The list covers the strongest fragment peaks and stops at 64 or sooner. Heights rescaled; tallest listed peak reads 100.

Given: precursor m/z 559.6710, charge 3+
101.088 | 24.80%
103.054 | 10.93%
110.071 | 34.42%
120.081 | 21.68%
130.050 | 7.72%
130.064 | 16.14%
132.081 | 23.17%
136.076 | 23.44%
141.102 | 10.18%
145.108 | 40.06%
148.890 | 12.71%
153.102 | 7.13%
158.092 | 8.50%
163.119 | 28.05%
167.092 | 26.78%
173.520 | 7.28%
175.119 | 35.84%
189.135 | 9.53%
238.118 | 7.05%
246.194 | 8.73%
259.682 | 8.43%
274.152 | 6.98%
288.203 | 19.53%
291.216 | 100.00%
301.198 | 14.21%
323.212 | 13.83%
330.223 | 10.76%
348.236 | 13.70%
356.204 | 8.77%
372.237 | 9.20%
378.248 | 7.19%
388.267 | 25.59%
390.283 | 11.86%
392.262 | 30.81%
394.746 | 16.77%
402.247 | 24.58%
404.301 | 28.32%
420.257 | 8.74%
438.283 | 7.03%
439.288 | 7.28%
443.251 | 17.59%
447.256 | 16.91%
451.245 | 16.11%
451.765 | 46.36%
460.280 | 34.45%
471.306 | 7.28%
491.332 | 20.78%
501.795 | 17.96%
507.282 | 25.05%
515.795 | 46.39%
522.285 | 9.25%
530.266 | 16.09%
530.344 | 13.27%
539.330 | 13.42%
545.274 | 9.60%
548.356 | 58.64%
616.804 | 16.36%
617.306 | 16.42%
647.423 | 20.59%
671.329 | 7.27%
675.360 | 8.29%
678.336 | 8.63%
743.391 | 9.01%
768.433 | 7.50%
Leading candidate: [iTRAQ4plex]-K[iTRAQ4plex]ELENQVGSLK[iTRAQ4plex] [very high, 99%]
PTMs: an iTRAQ 4-plex tag on the N-terminus, an iTRAQ 4-plex tag on K1 and an iTRAQ 4-plex tag on K11
Molecular formula: C65[13C]9H129N18[15N]3O22
Theoretical neutral mass: 1675.9834 Da
Precursor error: +4.6 ppm
Explained intensity: 34%
From protein: Sarcolemmal membrane-associated protein (SLMAP, Q14BN4)
Species: Homo sapiens
Precursor neutral mass: 1675.991 Da
Explained peaks: 291.22 = y1, 330.22 = b3^2, 394.75 = b4^2, 404.30 = y2, 443.25 = b5-NH3^2, 451.77 = b5^2, 491.33 = y3, 507.28 = b6-NH3^2, 515.80 = b6^2, 530.34 = y4-H2O, 548.36 = y4, 647.42 = y5

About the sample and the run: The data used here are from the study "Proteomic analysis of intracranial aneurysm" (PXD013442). Derived from Homo sapiens. Sample conditions: material: brain vessel tissue; groups in itraq mix: control and three intracranial aneurysm subgroups (pooled). Proteolytic enzyme: trypsin. Acquisition details: instrument LTQ Orbitrap, fragmentation HCD.